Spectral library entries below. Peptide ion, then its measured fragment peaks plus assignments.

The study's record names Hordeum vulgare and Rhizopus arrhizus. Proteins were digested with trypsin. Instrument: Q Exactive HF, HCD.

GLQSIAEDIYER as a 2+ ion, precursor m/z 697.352
101.071 | 7949 imm(Q)
103.735 | 651
110.072 | 1180
120.081 | 1027
136.076 | 1018 imm(Y)
143.118 | 5107 a2
171.113 | 4253 b2
175.119 | 3335 y1
198.087 | 3015 QS-H2O internal
211.329 | 2573
216.098 | 1208 QS internal
223.108 | 1343
242.151 | 683 LQ internal
264.136 | 643
299.172 | 1815 b3
302.300 | 1238
311.169 | 903
312.154 | 905
368.195 | 3032 b4-H2O
386.206 | 1205 b4
450.197 | 850 y3-NH3
467.224 | 1776 y3
481.271 | 914 b5-H2O
580.308 | 3765 y4
695.332 | 2510 y5
824.377 | 2751 y6
895.416 | 10000 y7
1008.494 | 2754 y8
1009.512 | 693
1063.705 | 718
1095.535 | 6113 y9
1096.524 | 2377
ID confidence: near certain, 99%

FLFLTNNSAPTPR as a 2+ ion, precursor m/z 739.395
120.081 | 10000 imm(F)
136.075 | 1539
151.983 | 1444
209.640 | 8076
233.165 | 8711 a2
261.160 | 7446 b2
302.289 | 4382
302.325 | 2847
361.398 | 1389
470.275 | 2072 y4
742.373 | 2108 y7
768.168 | 1749
840.062 | 1742
856.421 | 3171 y8
957.471 | 5396 y9
1070.558 | 2404 y10
1074.401 | 1646
1217.632 | 3069 y11
ID confidence: near certain, 99%